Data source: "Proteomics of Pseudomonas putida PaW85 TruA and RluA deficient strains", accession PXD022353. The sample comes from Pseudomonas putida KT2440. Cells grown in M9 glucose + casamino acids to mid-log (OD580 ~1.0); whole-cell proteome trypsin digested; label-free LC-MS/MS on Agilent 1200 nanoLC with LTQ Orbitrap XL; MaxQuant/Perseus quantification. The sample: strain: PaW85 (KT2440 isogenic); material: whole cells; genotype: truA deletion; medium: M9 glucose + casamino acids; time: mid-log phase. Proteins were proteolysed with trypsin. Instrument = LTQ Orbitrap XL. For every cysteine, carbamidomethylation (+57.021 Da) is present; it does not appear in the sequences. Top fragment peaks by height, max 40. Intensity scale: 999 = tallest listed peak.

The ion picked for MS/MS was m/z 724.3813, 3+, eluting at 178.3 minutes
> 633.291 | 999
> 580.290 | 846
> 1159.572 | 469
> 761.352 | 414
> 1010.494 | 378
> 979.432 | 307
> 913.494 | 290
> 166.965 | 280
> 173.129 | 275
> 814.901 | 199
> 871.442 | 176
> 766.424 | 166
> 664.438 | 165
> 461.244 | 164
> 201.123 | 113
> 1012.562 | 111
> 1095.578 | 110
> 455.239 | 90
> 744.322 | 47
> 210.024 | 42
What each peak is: 1159.572 -> y12+, 580.290 -> y12++, 455.239 -> b4+, 766.424 -> b7+ +PTI, 913.494 -> b8+ +F, 1012.562 -> b9+ +V, 1095.578 -> y12-CH4SO+
Proposed peptides:
#1 FGHLPTIFVPGGPM[+15.9949]VSGISNK 30%
#2 FGHLPTLFVPGGPM[+15.9949]VSGISNK 30%